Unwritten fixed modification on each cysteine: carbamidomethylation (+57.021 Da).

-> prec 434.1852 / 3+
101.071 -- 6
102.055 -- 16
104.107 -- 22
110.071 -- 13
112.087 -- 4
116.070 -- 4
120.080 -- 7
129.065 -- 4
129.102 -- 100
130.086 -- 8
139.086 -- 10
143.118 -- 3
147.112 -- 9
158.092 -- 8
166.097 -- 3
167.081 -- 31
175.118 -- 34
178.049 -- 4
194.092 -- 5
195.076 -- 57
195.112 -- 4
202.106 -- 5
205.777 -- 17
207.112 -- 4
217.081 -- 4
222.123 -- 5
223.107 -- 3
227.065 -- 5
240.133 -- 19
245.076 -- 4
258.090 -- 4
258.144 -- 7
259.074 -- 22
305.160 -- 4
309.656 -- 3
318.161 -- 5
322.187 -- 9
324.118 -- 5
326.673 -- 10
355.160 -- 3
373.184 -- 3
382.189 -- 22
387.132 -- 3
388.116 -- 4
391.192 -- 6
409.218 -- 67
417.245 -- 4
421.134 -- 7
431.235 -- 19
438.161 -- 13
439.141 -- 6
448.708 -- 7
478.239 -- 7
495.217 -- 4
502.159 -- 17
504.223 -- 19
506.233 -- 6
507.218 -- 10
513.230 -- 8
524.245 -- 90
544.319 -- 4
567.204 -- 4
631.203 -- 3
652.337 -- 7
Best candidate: QM(ox)EDEKN(deam)SFR
Chance of being right: 0.99
Chemical formula: C52H81N15O22S
Bonds covered: 8 of 9
Protein's organism: Mus musculus
Order not fixed by the main ion series: Q1-M2
Peaks accounted for:
524.245  y4+
409.218  y3+
175.118  y1+
259.074  b2-NH3+
382.189  y6-H2O++
504.223  y8-H2O++
240.133  int EK-H2O
502.159  b4-H2O+
102.055  immonium E
438.161  b7-NH3++
326.673  y5++
507.218  y4-NH3+
322.187  y2+
158.092  y1-NH3+
513.230  y8++
120.080  immonium F
448.708  y7++
258.144  int EK
652.337  y5+
391.192  y6++
101.071  a1+
506.233  y4-H2O+
227.065  int ED-H2O
318.161  y5-NH3++
388.116  b3-NH3+
305.160  y2-NH3+
245.076  int ED
112.087  immonium R-NH3
217.081  int ED-CO
258.090  b2-H2O+
631.203  b5-H2O+
387.132  b3-H2O+

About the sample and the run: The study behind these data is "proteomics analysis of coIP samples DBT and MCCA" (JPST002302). Derived from Mus musculus. Sample conditions: genotype: wild type; treatment: anti-MCCA antibody pull-down. Digested with trypsin. Instrument = Q Exactive; fragmentation = HCD.